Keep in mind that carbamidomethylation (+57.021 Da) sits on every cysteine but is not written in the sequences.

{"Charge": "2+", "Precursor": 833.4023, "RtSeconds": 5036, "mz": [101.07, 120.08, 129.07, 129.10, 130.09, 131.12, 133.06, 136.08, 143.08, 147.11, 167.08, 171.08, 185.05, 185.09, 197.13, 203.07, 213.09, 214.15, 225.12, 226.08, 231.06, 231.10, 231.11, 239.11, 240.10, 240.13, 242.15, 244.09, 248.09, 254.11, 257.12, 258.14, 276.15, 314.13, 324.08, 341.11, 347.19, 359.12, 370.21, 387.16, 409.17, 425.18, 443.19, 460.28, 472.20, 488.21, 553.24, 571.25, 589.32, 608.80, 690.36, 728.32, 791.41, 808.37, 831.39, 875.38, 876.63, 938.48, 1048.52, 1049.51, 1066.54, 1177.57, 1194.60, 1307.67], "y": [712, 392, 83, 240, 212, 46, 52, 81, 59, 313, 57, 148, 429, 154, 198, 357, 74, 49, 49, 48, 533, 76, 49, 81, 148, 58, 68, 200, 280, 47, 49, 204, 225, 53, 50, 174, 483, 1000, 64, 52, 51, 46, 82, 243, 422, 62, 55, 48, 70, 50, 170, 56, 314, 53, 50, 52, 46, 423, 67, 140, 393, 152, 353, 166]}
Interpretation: DDQLQQFTTEIAEK (prob. 0.99)
PTMs: none
Share of listed intensity explained: 75%
Cleavages seen: 12 of 13
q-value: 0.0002
Taxon: Brugia malayi
Residues whose order the peaks leave open: none
Interpreted peaks: {"b3": 359.12, "imm. Q": 101.07, "b2": 231.06, "y3": 347.19, "y8": 938.48, "b4": 472.20, "y9": 1066.54, "imm. F": 120.08, "a2": 203.07, "y10": 1194.60, "y7": 791.41, "y1": 147.11, "y4": 460.28, "y1-H2O": 129.10, "y2": 276.15, "y1-NH3": 130.09, "y2-H2O": 258.14, "int. DQ": 244.09, "b3-H2O": 341.11, "y6": 690.36, "y11": 1307.67, "y10-NH3": 1177.57, "y9-NH3": 1049.51, "int. TE": 231.10, "int. TE-H2O": 213.09, "y5": 589.32, "int. QL": 242.15, "y9-H2O": 1048.52, "int. QLQ": 370.21, "b6": 728.32, "int. QL-CO": 214.15, "int. QQ": 257.12}

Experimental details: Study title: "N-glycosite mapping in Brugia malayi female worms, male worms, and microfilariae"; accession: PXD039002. Sample: Brugia malayi. Cleaved with trypsin. The measurements used Q Exactive as the mass spectrometer and HCD for fragmentation.